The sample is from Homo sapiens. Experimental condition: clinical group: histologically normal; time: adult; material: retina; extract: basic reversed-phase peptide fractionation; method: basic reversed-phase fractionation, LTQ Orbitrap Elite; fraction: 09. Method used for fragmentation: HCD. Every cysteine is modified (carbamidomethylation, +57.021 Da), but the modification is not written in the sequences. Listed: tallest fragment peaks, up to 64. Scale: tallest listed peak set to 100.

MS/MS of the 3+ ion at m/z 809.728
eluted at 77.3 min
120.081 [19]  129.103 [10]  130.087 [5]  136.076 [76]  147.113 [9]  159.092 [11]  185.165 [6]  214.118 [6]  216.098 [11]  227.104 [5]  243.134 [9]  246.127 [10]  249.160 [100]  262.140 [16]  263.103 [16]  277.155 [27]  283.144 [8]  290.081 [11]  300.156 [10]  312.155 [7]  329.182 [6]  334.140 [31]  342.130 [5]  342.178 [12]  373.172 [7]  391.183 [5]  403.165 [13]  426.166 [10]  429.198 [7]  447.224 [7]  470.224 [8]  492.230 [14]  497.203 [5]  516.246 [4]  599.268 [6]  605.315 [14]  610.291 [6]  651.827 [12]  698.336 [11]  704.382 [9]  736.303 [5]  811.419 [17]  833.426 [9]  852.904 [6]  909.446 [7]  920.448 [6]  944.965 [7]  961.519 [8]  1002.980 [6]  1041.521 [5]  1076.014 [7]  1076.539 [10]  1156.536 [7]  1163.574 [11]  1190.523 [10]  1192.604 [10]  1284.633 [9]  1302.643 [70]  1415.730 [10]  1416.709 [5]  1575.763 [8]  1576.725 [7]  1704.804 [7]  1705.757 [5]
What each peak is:
147.113 → y1 +K
262.140 → y2 +D
391.183 → y3 +E
492.230 → y4 +T
605.315 → y5 +L
704.382 → y6 +V
833.426 → y7 +E
961.519 → y8 +K
1076.539 → y9 +D
1302.643 → y11 +PE
651.827 → y11^2+
1415.730 → y12 +L
1575.763 → y13 +C
1704.804 → y14 +E
852.904 → y14^2+
909.446 → y15^2+ +L
944.965 → y16^2+ +A
1076.014 → y18^2+ +FD
277.155 → b2 +LY
610.291 → b5 +FDA
129.103 → y1-H2O
130.087 → y1-NH3
373.172 → y3-H2O
1284.633 → y11-H2O
1576.725 → b13-H2O
249.160 → a2
227.104 → internal PE
243.134 → internal LE
263.103 → internal FD
290.081 → internal EC
300.156 → internal DAL
334.140 → internal FDA
342.130 → internal PED
403.165 → internal LEC
426.166 → internal YFD
429.198 → internal DALE
447.224 → internal FDAL
470.224 → internal PEDK
497.203 → internal YFDA
516.246 → internal LECL
599.268 → internal PEDKE
698.336 → internal PEDKEV
120.081 → imm. F
136.076 → imm. Y
First choice: LYFDALECLPEDKEVLTEDK
Reliability: almost certain
Elemental formula: C108H167N23O38S
Calculated mass: 2426.1563 Da
Cleavages seen: 16 of 19
From protein: Ubiquitin-like modifier-activating enzyme 1 (UBA1, P22314)
Position in protein: 424-443
Protein's organism: Homo sapiens
Observed mass: 2426.162 Da